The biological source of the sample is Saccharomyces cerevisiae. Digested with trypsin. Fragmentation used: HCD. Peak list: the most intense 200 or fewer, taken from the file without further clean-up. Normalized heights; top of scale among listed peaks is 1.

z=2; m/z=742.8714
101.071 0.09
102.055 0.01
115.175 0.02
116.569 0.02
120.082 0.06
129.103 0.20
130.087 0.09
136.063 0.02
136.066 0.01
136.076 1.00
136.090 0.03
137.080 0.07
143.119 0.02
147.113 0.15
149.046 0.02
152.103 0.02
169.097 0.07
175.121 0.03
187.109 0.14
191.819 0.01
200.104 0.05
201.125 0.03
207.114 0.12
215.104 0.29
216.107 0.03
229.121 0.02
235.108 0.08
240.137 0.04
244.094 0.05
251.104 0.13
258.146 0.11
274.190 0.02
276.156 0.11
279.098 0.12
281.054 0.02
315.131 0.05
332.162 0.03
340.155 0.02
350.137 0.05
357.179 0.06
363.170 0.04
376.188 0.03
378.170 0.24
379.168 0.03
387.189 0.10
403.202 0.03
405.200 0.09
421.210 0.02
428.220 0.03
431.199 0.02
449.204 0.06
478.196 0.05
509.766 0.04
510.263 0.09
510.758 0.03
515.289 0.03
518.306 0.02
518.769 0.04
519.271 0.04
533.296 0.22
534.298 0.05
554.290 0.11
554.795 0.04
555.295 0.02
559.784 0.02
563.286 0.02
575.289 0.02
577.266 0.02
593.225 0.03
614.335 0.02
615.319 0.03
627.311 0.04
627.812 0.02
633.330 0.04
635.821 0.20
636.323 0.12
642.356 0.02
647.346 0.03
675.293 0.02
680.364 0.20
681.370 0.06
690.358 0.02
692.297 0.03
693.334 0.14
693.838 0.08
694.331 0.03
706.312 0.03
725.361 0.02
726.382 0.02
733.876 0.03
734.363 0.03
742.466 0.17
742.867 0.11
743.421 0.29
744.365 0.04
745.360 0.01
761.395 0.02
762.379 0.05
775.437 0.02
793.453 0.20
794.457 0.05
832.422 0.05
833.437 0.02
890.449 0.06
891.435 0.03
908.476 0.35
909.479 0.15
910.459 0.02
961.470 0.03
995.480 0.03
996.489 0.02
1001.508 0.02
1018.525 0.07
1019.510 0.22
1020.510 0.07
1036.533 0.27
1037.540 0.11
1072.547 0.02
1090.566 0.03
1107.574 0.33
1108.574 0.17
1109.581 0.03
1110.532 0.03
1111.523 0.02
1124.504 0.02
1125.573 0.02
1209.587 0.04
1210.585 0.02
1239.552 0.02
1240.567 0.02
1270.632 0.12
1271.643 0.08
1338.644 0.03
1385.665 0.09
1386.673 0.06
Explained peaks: 147.113 (y1+) | 276.156 (y2+) | 405.200 (y3+) | 533.296 (y4+) | 680.364 (y5+) | 793.453 (y6+) | 908.476 (y7+) | 1036.533 (y8+) | 518.769 (y8++) | 1107.574 (y9+) | 554.290 (y9++) | 1270.632 (y10+) | 635.821 (y10++) | 1385.665 (y11+) | 693.334 (y11++) | 215.104 (b2+) | 378.170 (b3+) | 449.204 (b4+) | 577.266 (b5+) | 692.297 (b6+) | 1209.587 (b10+) | 1338.644 (b11+) | 129.103 (y1-H2O+) | 130.087 (y1-NH3+) | 258.146 (y2-H2O+) | 387.189 (y3-H2O+) | 515.289 (y4-H2O+) | 775.437 (y6-H2O+) | 1018.525 (y8-H2O+) | 1019.510 (y8-NH3+) | 509.766 (y8-H2O++) | 510.263 (y8-NH3++) | 627.311 (y10-NH3++) | 431.199 (b4-H2O+) | 187.109 (a2+) | 421.210 (a4+) | 734.363 (precursor-NH3++) | 742.867 (precursor++) | 200.104 (internal-AQ) | 201.125 (internal-DL-CO) | 207.114 (internal-YA-CO) | 229.121 (internal-DL) | 235.108 (internal-YA) | 244.094 (internal-QD) | 251.104 (internal-DY-CO) | 279.098 (internal-DY) | 315.131 (internal-AQD) | 350.137 (internal-DYA) | 357.179 (internal-QDL) | 363.170 (internal-YAQ) | 376.188 (internal-DLF) | 478.196 (internal-DYAQ) | 101.071 (immonium Q) | 102.055 (immonium E) | 120.082 (immonium F) | 136.076 (immonium Y) | 137.080 (immonium Y isotope) | 216.107 (b2+ isotope) | 519.271 (y8++ isotope) | 534.298 (y4+ isotope) | 554.795 (y9++ isotope) | 555.295 (y9++ 2nd isotope) | 627.812 (y10-NH3++ isotope) | 636.323 (y10++ isotope) | 681.370 (y5+ isotope) | 693.838 (y11++ isotope) | 794.457 (y6+ isotope) | 909.479 (y7+ isotope) | 1020.510 (y8-NH3+ isotope) | 1037.540 (y8+ isotope) | 1108.574 (y9+ isotope) | 1109.581 (y9+ 2nd isotope) | 1210.585 (b10+ isotope) | 1271.643 (y10+ isotope) | 1386.673 (y11+ isotope)
Likeliest peptide: VDYAQDLFKEEK
How sure: confident
PTMs: none | Formula: C67H101N15O23 | Theoretical neutral mass: 1483.7195 Da | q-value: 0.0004 | Taxon: Saccharomyces cerevisiae | Neutral mass: 1483.728 Da | Termini: one end was not made by the enzyme | Order not shown by the fragments: none